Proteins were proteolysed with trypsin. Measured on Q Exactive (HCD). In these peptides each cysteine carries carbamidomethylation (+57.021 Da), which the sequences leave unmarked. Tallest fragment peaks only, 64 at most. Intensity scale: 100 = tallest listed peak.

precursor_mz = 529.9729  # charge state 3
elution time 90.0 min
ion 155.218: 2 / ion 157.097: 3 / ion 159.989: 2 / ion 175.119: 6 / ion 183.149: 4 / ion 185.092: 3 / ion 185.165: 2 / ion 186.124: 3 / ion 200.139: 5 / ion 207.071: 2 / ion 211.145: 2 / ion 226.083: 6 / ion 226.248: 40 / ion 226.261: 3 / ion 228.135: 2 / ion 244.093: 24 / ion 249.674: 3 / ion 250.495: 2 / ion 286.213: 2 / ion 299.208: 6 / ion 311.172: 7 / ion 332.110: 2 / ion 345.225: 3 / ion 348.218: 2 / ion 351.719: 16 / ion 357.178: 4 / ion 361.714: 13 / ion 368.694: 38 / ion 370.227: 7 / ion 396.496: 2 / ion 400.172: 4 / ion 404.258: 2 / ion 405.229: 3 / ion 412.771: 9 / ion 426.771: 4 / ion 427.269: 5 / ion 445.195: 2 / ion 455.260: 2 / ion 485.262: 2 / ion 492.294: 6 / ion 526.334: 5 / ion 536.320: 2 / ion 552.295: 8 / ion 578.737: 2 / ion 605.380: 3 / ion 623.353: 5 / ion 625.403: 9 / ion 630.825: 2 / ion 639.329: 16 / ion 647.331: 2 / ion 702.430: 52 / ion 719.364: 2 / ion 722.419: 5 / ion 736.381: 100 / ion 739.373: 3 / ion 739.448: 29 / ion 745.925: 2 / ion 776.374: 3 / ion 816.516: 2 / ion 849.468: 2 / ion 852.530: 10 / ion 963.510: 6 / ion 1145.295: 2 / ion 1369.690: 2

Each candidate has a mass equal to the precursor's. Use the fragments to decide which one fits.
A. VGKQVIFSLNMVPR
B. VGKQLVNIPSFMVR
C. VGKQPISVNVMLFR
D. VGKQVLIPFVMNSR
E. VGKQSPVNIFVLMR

Option: B; peptide: VGKQLVNIPSFMVR. The counts of b and y ions that match are 5 for A, 15 for B, 2 for C, 4 for D and 2 for E.

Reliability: 0.99
Fragment ions:
736.381 → y6
368.694 → y6²⁺
739.448 → b7
639.329 → y5
361.714 → b7-NH3²⁺
852.530 → b8
625.403 → b6
552.295 → y4
370.227 → b7²⁺
175.119 → y1
963.510 → y8
526.334 → b5
200.139 → int(NI-CO)
722.419 → b7-NH3
427.269 → int(GKQL)
426.771 → b8²⁺
183.149 → int(IP-CO)
185.092 → int(PS)
157.097 → b2
405.229 → y3
186.124 → int(GK)
228.135 → int(NI)
849.468 → y7
455.260 → int(QLVN)
211.145 → int(IP)